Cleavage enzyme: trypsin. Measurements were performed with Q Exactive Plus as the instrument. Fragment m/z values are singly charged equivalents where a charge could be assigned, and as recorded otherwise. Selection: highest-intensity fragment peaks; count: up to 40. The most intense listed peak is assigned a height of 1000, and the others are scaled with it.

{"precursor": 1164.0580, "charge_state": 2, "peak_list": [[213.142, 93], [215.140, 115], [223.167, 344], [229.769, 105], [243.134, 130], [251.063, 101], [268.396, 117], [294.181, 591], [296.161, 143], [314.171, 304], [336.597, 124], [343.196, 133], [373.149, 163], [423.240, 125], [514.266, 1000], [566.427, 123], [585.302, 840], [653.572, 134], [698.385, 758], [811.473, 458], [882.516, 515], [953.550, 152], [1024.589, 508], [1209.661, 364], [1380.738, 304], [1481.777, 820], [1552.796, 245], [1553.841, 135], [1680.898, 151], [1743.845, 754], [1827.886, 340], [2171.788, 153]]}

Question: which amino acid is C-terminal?
Lysine (K)

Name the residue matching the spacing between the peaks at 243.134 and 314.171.
gap=71.037; residue=alanine (A); residue mass=71.037

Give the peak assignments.
294.181	y2
514.266	y4
585.302	y5
698.385	y6
811.473	y7
882.516	y8
953.550	y9
1024.589	y10
1209.661	y12
1380.738	y14
1481.777	y15
1552.796	y16
1827.886	y18
243.134	b2
314.171	b3
296.161	b3-18
215.140	a2
373.149	internal AWD

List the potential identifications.
1. ELAWDC[+57.0215]ATGNGQAAALLAGYFK [99%]

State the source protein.
Putative SAM-dependent methyltransferase (NVIE_015220, A0A060HRD8), residues 45 to 66.

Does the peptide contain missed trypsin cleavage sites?
Zero missed sites.